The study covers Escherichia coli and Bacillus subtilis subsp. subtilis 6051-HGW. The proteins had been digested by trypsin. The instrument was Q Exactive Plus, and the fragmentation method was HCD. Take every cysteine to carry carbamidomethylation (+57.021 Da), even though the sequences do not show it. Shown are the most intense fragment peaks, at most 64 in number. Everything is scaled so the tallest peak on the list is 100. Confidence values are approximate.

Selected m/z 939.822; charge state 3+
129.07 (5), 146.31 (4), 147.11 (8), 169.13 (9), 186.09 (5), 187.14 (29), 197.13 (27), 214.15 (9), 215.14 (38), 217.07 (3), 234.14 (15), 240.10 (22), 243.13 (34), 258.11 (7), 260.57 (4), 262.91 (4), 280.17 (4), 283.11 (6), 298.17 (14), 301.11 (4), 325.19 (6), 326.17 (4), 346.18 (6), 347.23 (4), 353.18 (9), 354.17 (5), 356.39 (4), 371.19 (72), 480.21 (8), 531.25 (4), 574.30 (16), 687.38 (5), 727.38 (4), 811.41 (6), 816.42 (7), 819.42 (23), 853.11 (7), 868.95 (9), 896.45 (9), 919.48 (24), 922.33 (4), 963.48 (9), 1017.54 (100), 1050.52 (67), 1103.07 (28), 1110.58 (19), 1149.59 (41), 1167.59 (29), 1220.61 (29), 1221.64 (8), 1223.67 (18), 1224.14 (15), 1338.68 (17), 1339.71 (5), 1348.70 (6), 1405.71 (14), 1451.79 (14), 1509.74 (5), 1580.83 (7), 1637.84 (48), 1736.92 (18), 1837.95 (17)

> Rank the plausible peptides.
IEQIEGNPVTVGEIDITLYRDDLSK
Confidence in the match: almost certain, 99%

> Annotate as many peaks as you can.
147.11 -> y(1) | 169.13 -> int PV-CO | 197.13 -> int PV | 215.14 -> a(2) | 234.14 -> y(2) | 240.10 -> int EQ-H2O | 243.13 -> b(2) | 258.11 -> int EQ | 280.17 -> int PVT-H2O | 283.11 -> int EGN-H2O | 298.17 -> int PVT | 301.11 -> int EGN | 347.23 -> y(3) | 353.18 -> b(3)-H2O | 354.17 -> b(3)-NH3 | 371.19 -> b(3) | 819.42 -> y(14)++ | 868.95 -> y(15)++ | 896.45 -> y(7) | 919.48 -> y(16)++ | 963.48 -> b(9)-NH3 | 1017.54 -> y(18)++ | 1103.07 -> y(20)++ | 1110.58 -> y(9) | 1167.59 -> y(21)++ | 1220.61 -> b(12)-NH3 | 1223.67 -> y(10) | 1224.14 -> y(22)++ | 1338.68 -> y(11) | 1451.79 -> y(12) | 1580.83 -> y(13) | 1637.84 -> y(14) | 1736.92 -> y(15) | 1837.95 -> y(16)
Further peaks fit a co-eluting peptide: TLEEGQAVSFEIVEGNR/2 at m/z 939.47, with 346.18 -> y(3) | 574.30 -> y(5) | 687.38 -> y(6) | 816.42 -> y(7) | 1050.52 -> y(9) | 1149.59 -> y(10) | 1405.71 -> y(13)